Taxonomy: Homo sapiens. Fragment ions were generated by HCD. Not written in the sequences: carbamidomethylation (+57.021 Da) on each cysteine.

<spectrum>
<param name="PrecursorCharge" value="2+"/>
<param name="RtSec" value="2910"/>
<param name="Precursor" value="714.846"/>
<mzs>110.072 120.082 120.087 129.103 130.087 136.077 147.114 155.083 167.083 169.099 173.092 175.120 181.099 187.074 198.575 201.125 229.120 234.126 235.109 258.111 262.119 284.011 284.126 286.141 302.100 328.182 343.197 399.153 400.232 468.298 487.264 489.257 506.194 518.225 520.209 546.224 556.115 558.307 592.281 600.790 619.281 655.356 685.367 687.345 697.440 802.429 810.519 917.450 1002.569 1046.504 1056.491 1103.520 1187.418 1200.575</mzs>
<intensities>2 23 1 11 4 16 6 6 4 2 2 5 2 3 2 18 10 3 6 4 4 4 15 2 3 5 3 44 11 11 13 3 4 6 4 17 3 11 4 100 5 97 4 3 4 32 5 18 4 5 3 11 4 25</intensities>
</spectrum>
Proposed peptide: VEPGEDFPASPQR
Match confidence: confident
Mods: none
Elemental formula: C62H93N17O22
Protein match: Cytoplasmic dynein 1 light intermediate chain 1 (DYNC1LI1, Q9Y6G9)
Species: Homo sapiens
Precursor neutral mass: 1427.677 Da
Order not shown by the fragments: V1-E2, P11-Q12
What each peak is: 600.790 -> y11++, 655.356 -> y6, 399.153 -> internal PGED, 802.429 -> y7, 1200.575 -> y11, 120.082 -> imm(F), 917.450 -> y8, 201.125 -> a2, 546.224 -> internal PGEDF, 284.126 -> internal EPG, 487.264 -> y4, 400.232 -> y3, 558.307 -> y5, 1103.520 -> y10, 229.120 -> b2, 155.083 -> internal PG, 1046.504 -> y9, 175.120 -> y1, 328.182 -> y6++, 592.281 -> y11-NH3++, 302.100 -> internal GED, 187.074 -> internal GE, 169.099 -> internal PA